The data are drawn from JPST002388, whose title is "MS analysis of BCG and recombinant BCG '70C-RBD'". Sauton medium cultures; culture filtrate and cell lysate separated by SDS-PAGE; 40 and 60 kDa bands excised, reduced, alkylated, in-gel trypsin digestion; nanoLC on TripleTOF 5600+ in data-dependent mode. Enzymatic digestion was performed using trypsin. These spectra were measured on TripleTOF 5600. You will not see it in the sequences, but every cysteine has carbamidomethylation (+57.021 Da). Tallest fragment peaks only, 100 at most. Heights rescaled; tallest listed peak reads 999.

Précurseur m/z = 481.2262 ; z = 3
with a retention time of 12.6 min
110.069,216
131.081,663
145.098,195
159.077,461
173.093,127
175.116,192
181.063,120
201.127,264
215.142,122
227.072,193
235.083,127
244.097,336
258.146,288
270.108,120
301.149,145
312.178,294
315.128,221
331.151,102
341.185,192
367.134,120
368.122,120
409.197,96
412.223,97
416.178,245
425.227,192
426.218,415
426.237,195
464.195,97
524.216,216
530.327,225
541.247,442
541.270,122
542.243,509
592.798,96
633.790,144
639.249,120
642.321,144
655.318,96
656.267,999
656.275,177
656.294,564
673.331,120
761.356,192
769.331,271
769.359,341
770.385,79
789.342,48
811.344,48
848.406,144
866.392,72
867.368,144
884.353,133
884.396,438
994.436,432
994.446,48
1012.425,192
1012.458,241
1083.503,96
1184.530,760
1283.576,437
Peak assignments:
  175.116 y1 +R
  312.178 y2 +H
  426.218 y3 +N
  541.247 y4 +D
  656.275 y5 +N(deam)
  769.359 y6 +I
  884.396 y7 +D
  1012.458 y8 +Q
  1083.503 y9 +A
  542.243 y9++
  1184.530 y10 +T
  1283.576 y11 +V
  642.321 y11++
  159.077 b2 +SA
  258.146 b3 +V
  673.331 b7
  409.197 y3-NH3
  524.216 y4-NH3
  639.249 y5-NH3
  866.392 y7-H2O
  867.368 y7-NH3
  994.436 y8-H2O
  633.790 y11-NH3++
  341.185 b4-H2O
  412.223 b5-H2O
  541.270 b6-NH3
  655.318 b7-H2O
  656.294 b7-NH3
  131.081 a2
  145.098 int(TA-CO)
  173.093 int(TA)
  201.127 int(VT)
  244.097 int(QD)
  301.149 int(TAQ)
  315.128 int(AQD)
  367.134 int(DNH)
  416.178 int(TAQD)
  110.069 H immonium
Candidate: SAVTAQDIN(deam)DNHR
Posterior probability: 99%
Other possibilities: nothing close
Modifications: deamidation on N9 | Molecular formula: C57H92N20O24 | Theoretical neutral mass: 1440.6593 Da | Precursor mass error: -1.8 ppm | Matched intensity: 72% | Bond coverage: 11 of 12 | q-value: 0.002